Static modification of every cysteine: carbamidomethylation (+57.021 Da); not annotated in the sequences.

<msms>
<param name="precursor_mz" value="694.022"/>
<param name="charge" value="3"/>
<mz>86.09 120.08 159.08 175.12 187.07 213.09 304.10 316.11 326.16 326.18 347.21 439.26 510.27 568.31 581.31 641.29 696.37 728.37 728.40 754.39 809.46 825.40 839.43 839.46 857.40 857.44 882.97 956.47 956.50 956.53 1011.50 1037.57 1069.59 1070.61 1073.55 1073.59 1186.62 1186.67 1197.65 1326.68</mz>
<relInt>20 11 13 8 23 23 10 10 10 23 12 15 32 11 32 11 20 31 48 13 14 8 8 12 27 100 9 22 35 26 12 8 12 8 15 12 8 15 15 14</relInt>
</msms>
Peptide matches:
1) DAEPDIIEQLVEFAYTAR: very high
Chemical formula: C93H142N22O32; Share of listed intensity explained: 40%; Backbone bonds with an ion: 13 of 17; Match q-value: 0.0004; Protein: Kelch-like protein 7 (KLHL7, Q8IXQ5); Precursor neutral mass: 2079.044 Da; Order not fixed by the main ion series: D1-A2, P4-I6, T16-A17
Fragment annotation:
175.12  y1+
347.21  y3+
510.27  y4+
581.31  y5+
728.37  y6+
857.40  y7+
956.47  y8+
1069.59  y9+
1197.65  y10+
1326.68  y11+
882.97  y15++
187.07  b2+
316.11  b3+
641.29  b6+
159.08  a2+
86.09  imm L/I
120.08  imm F

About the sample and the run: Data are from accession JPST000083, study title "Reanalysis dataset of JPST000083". The sample was taken from Homo sapiens. The sample: strain: 414C2 induced pluripotent stem cell line; material: cells. Proteins were cut into peptides with trypsin. The instrument used was TripleTOF 5600.